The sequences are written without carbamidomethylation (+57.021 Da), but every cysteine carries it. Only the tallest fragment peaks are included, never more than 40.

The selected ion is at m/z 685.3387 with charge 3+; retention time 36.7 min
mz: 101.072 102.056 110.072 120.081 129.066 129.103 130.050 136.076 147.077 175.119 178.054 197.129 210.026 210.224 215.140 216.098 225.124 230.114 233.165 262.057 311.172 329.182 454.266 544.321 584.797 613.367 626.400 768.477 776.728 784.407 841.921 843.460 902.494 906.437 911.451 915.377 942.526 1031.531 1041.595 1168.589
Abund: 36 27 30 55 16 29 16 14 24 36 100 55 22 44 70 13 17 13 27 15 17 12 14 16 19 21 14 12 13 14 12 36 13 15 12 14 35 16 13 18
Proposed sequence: EIEDSALQHEQMVQQLR
Posterior probability: 99%
Mods: none; Error: +2.1 ppm; Explained intensity: 34%; Cleavages seen: 8 of 16
Matched peaks:
  101.07 Q immonium
  102.06 a1
  110.07 H immonium
  175.12 y1
  215.14 a2
  225.12 b2-H2O
  544.32 y4
  584.80 y9(2+)
  784.41 y13(2+)
  841.92 y14(2+)
  902.49 y7
  906.44 y15(2+)
  1031.53 y8
  1168.59 y9

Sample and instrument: Species: Macrostomum lignano. Conditions of this sample: strain: DV1; material: tail tissue; extract: deglycosylated. Proteolysis was carried out with trypsin. Spectra were acquired by HCD fragmentation; the instrument was Q Exactive.